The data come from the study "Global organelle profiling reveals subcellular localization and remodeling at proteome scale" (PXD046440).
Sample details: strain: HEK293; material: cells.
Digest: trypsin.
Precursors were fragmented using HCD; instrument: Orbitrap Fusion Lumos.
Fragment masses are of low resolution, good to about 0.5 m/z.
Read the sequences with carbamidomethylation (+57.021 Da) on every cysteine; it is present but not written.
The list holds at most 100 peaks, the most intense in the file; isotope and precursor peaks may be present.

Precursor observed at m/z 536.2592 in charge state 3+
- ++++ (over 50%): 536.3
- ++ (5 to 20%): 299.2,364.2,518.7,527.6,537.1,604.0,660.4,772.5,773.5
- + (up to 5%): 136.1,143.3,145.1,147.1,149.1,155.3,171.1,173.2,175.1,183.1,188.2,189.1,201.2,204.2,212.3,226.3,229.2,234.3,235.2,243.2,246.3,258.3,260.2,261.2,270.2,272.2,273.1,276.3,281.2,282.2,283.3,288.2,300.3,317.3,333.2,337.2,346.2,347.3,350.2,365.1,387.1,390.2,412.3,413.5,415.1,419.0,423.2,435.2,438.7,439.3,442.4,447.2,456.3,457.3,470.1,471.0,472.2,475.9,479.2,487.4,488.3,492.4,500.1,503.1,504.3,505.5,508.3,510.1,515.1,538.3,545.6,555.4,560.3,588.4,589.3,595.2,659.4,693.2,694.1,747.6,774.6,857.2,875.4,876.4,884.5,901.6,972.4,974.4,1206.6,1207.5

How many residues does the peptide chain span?
Residue count: 14.

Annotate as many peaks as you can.
147.1,y1
173.2,a2
183.1,b2-H2O
201.2,b2
260.2,a3
270.2,b3-H2O
276.3,y2
288.2,b3
333.2,y3
447.2,y4
555.4,y9(2+)
604.0,y10(2+)
660.4,y11(2+)
747.6,y13(2+)
972.4,y8
1206.6,y10
1207.5,y10 iso1

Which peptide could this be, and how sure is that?
ISSIPHDLCHNGEK (very high)

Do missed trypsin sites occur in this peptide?
There are none.

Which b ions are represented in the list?
b2 and b3.

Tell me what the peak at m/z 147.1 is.
Peak m/z 147.1 -> y1: the last residue (K), charge 1+.

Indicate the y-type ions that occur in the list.
y1, y2, y3, y4, y8, y9, y10, y11 and y13.